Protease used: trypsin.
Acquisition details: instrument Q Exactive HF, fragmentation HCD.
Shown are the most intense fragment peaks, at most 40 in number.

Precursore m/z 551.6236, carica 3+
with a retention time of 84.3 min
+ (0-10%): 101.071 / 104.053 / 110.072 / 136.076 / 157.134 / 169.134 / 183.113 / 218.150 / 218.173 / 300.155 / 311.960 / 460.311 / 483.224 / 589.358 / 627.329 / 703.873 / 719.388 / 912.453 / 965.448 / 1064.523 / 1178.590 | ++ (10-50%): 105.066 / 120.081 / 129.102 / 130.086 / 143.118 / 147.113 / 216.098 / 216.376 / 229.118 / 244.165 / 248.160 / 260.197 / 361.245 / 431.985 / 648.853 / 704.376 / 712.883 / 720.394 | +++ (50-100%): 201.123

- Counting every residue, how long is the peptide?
  14 residues long.

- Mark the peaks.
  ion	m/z
a2	201.123
y12++	712.883
y1	147.113
y1-H2O	129.102
F immonium	120.081
b2	229.118
y2	248.160
y11++	648.853
y1-NH3	130.086
y12-H2O++ isotope	704.376
y6	720.394
y3	361.245
y5	589.358
Q immonium	101.071
y12-H2O++	703.873
M immonium	104.053
y4	460.311
b9	1064.523

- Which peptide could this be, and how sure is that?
  DLQTRATFMEVLTK (90%)

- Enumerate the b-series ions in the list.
  b2 and b9.

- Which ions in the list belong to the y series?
  y1, y2, y3, y4, y5, y6, y11 and y12.